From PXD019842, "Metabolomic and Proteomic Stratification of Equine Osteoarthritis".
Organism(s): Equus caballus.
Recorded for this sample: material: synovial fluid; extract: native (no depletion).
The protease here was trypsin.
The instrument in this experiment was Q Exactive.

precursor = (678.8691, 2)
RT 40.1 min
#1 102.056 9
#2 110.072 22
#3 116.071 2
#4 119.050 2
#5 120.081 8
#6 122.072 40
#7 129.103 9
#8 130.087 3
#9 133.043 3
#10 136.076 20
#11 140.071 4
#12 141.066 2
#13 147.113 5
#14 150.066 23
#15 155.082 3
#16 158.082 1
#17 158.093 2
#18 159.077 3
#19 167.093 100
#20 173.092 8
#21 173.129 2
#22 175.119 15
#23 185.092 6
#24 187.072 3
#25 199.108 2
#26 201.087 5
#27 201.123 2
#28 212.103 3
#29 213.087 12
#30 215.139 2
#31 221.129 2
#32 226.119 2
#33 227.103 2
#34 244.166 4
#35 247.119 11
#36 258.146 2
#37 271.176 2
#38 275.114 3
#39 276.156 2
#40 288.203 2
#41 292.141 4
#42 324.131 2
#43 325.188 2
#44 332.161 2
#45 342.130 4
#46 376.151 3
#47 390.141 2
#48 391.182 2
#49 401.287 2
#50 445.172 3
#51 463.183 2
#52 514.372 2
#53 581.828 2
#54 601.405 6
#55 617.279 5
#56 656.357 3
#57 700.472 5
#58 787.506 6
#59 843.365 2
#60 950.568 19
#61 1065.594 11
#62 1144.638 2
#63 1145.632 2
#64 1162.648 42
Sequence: (+57.02)-HPDYSVSLLLR (confidence 75%); H(+57.02)PDYSVSLLLR (confidence 10%)
Protein: Albumin (ALB, P35747)
Organism: Equus caballus
Measured neutral mass: 1355.724 Da
Peak labels for the leading candidate:
H immonium	110.072
Y immonium	136.076
y1-NH3	158.093
a1	167.093
int SL-CO	173.129
y1	175.119
int PD-CO	185.092
int SL	201.123
int PD	213.087
y2-NH3	271.176
y2	288.203
b2	292.141
int PDY	376.151
y3	401.287
int PDYS	463.183
y4	514.372
y10^2	581.828
y5	601.405
y6	700.472
y7	787.506
b7	843.365
y8	950.568
y9	1065.594
y10-H2O	1144.638
y10-NH3	1145.632
y10	1162.648